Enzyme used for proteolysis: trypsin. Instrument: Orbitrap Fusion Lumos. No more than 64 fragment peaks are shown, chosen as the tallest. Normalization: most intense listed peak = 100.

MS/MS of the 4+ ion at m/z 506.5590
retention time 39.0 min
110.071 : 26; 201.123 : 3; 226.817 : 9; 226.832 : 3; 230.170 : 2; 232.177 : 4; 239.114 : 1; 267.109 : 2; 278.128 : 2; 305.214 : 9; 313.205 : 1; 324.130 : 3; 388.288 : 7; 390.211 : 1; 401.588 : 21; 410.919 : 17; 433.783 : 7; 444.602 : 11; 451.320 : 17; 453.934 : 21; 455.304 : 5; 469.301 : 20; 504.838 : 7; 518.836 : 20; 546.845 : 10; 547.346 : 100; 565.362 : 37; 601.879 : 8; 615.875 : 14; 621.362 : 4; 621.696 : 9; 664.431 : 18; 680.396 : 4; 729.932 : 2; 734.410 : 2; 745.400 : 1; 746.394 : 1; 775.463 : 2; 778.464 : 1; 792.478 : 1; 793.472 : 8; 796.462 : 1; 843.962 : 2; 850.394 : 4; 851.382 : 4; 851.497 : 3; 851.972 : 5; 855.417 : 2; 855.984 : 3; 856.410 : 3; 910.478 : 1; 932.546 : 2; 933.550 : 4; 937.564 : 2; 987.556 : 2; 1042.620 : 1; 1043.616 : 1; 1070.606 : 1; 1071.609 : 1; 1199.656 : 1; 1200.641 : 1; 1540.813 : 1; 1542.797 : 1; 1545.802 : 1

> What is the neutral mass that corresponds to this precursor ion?
The neutral mass is 2022.207 Da, from (m/z − 1.00728) × 4.

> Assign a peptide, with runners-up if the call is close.
(+304.21)-EK(+304.21)AVGHEVNK(+304.21)
Estimated confidence: 0.99

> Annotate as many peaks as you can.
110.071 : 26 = immonium H; 201.123 : 3 = ?; 226.817 : 9 = ?; 226.832 : 3 = ?; 230.170 : 2 = ?; 232.177 : 4 = ?; 239.114 : 1 = internal-HE-CO; 267.109 : 2 = internal-HE; 278.128 : 2 = ?; 305.214 : 9 = cleaved tag; 313.205 : 1 = ?; 324.130 : 3 = internal-GHE; 388.288 : 7 = ?; 390.211 : 1 = ?; 401.588 : 21 = ?; 410.919 : 17 = b6³⁺; 433.783 : 7 = b2²⁺; 444.602 : 11 = ?; 451.320 : 17 = y1; 453.934 : 21 = b7³⁺; 455.304 : 5 = ?; 469.301 : 20 = b3²⁺; 504.838 : 7 = ?; 518.836 : 20 = b4²⁺; 546.845 : 10 = ?; 547.346 : 100 = b5²⁺; 565.362 : 37 = y2; 601.879 : 8 = ?; 615.875 : 14 = b6²⁺; 621.362 : 4 = ?; 621.696 : 9 = ?; 664.431 : 18 = y3; 680.396 : 4 = b7²⁺; 729.932 : 2 = b8²⁺; 734.410 : 2 = ?; 745.400 : 1 = ?; 746.394 : 1 = ?; 775.463 : 2 = y4-H2O; 778.464 : 1 = ?; 792.478 : 1 = ?; 793.472 : 8 = y4; 796.462 : 1 = ?; 843.962 : 2 = ?; 850.394 : 4 = ?; 851.382 : 4 = ?; 851.497 : 3 = ?; 851.972 : 5 = ?; 855.417 : 2 = ?; 855.984 : 3 = ?; 856.410 : 3 = ?; 910.478 : 1 = ?; 932.546 : 2 = ?; 933.550 : 4 = ?; 937.564 : 2 = ?; 987.556 : 2 = y6; 1042.620 : 1 = ?; 1043.616 : 1 = ?; 1070.606 : 1 = ?; 1071.609 : 1 = ?; 1199.656 : 1 = ?; 1200.641 : 1 = ?; 1540.813 : 1 = ?; 1542.797 : 1 = ?; 1545.802 : 1 = ?

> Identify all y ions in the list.
y1, y2, y3, y4 and y6.

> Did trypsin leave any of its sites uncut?
1, on the C-terminal side of K2.